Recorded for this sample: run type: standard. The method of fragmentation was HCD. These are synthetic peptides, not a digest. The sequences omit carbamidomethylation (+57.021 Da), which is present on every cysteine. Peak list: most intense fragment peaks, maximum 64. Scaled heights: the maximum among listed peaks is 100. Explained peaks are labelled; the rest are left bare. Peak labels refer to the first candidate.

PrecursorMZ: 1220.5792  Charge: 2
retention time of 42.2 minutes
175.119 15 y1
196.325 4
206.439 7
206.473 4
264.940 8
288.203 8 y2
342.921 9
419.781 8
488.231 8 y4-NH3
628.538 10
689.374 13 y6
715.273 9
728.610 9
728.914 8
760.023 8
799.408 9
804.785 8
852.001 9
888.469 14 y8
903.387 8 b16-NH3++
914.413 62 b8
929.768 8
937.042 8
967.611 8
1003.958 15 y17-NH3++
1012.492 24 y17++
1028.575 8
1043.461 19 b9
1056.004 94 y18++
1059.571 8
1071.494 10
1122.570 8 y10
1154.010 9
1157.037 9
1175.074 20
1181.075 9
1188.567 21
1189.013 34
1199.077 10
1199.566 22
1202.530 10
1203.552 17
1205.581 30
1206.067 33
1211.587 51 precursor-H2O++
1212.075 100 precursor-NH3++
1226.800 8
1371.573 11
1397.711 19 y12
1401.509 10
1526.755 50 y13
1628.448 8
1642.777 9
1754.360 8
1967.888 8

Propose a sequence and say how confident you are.
SLESPREDEQFYAAQALGCLR (firm)